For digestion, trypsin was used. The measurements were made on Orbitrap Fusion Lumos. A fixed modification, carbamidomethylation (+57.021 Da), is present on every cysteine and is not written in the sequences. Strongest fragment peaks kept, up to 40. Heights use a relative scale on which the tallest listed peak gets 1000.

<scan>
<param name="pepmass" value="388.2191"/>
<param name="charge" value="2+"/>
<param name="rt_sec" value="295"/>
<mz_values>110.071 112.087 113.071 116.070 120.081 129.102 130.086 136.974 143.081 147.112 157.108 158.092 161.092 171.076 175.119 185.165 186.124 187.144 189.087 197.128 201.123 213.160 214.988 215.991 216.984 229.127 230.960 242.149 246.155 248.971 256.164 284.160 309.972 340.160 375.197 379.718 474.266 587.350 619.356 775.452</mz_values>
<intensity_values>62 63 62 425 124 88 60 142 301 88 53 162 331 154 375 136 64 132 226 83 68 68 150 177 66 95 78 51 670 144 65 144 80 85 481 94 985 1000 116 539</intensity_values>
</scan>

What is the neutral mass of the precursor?
The neutral mass is 774.424 Da, from (m/z − 1.00728) × 2.

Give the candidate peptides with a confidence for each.
STLVEAR
How sure: very strong, 99%

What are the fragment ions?
mz,ion
112.087,imm. R-NH3
157.108,y1-H2O+
158.092,y1-NH3+
161.092,a2+
171.076,b2-H2O+
175.119,y1+
185.165,internal LV-CO
189.087,b2+
213.160,internal LV
229.127,y2-NH3+
246.155,y2+
284.160,b3-H2O+
375.197,y3+
474.266,y4+
587.350,y5+

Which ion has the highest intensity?
The ion observed at m/z 587.350 is y5+. It represents the last 5 residues (LVEAR), charge 1+.

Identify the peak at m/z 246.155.
m/z 246.155 is identified as y2+, representing the last 2 residues (AR), charge 1+.

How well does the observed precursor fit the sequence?
Using the theoretical m/z of 388.2191, one obtains an error of +0.1 ppm.